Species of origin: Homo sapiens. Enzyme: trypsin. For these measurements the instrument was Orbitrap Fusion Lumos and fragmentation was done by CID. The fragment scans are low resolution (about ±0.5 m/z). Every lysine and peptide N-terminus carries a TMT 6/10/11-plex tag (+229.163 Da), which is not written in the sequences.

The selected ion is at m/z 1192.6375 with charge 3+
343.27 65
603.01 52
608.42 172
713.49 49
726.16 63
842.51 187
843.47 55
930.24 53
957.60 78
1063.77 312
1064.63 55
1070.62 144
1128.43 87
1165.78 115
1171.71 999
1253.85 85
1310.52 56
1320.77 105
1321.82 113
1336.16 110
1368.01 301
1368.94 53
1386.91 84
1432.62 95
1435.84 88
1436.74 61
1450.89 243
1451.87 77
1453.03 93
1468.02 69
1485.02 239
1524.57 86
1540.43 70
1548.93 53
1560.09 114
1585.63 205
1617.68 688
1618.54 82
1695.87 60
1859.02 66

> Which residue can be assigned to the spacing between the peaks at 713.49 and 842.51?
Gap: 129.02 | Match: glutamate (E) | Residue mass: 129.04

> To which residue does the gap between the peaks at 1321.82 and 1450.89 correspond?
That is a gap of 129.07, so it matches glutamate (E) (residue mass 129.04).

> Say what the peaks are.
y3 (343.27), y7 (713.49), y8 (842.51), y9 (957.60), y10 (1070.62), y12 (1320.77), y13 (1435.84), y15 (1695.87), y16 (1859.02), y16^2 (930.24), y19^2 (1063.77), y20^2 (1128.43), y27^2 (1485.02), b3 (608.42), b10 (1321.82), b11 (1450.89), b11^2 (726.16), b20^2 (1253.85), b21^2 (1310.52), b22^2 (1368.01), b23^2 (1432.62), b24^2 (1468.02), b25^2 (1524.57), b26^2 (1560.09), b27^2 (1617.68), y11-18 (1165.78), y8 13C (843.47), y13 13C (1436.74), b11 13C (1451.87)

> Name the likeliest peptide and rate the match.
* HLQPGM(+15.99)VLTVEPGIYFIDHLLDEALADPAR [0.99]

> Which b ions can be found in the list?
b3, b10, b11, b20, b21, b22, b23, b24, b25, b26 and b27.